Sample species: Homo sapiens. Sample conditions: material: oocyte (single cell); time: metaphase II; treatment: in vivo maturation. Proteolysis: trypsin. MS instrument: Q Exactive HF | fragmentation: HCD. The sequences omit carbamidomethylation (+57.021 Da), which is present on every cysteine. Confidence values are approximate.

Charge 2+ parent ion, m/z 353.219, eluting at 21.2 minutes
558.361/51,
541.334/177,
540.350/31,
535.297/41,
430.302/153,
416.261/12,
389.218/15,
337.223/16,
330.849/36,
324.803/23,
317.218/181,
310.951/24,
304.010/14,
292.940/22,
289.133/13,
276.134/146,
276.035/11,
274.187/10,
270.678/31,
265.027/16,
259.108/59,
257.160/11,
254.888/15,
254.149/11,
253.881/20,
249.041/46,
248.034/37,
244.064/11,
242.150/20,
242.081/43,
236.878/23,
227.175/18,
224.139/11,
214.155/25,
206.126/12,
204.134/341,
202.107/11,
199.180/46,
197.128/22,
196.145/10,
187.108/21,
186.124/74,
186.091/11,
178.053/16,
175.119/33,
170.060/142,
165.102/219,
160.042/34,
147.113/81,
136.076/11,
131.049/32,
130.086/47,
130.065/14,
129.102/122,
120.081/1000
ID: GFALGIK - 45%; else FGALGIK - 10%
Peak assignments for the first candidate: 147.113 y1 +K, 317.218 y3 +GI, 430.302 y4 +L, 276.134 b3 +GFA, 389.218 b4 +L, 129.102 y1-H2O, 130.086 y1-NH3, 242.150 internal-ALG, 120.081 imm F